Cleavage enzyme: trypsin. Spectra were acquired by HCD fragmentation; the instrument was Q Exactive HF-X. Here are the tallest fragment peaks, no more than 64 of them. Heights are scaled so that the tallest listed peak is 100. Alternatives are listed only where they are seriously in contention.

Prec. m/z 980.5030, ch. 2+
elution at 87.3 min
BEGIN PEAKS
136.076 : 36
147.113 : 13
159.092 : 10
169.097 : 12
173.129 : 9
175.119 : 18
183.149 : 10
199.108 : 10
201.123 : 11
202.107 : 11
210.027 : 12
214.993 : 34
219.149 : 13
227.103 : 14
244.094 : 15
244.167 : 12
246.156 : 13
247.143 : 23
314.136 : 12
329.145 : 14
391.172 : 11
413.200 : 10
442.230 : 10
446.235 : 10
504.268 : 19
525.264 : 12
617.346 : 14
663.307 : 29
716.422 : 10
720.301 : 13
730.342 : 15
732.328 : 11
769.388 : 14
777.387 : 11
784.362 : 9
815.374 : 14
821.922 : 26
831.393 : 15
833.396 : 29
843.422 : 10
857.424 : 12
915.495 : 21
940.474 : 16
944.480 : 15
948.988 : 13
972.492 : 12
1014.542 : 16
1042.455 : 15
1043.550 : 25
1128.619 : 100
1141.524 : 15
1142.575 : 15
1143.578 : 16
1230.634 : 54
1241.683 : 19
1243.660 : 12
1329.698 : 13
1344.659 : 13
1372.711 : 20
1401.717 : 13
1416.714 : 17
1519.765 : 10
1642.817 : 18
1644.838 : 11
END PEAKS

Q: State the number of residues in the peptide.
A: 18 residues long.

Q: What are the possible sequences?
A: VFAPESVSEVQDILAEAR - near certain, 99%

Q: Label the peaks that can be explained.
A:
y1	175.119
a2	219.149
y2	246.156
b2	247.143
int. PES	314.136
int. PESV	413.200
y4	446.235
y15 2+	821.922
y16 2+	857.424
y8	915.495
y9	1014.542
y10	1143.578
y11	1230.634
y12	1329.698
b13	1401.717
y13	1416.714
y15	1642.817

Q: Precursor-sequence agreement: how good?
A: The deviation from the calculated m/z of 980.5047 is -1.8 ppm.

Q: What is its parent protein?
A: FAD linked oxidase domain-containing protein (Esi_0021_0166, D7FR14), residues 96 to 113.

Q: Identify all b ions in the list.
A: b2 and b13.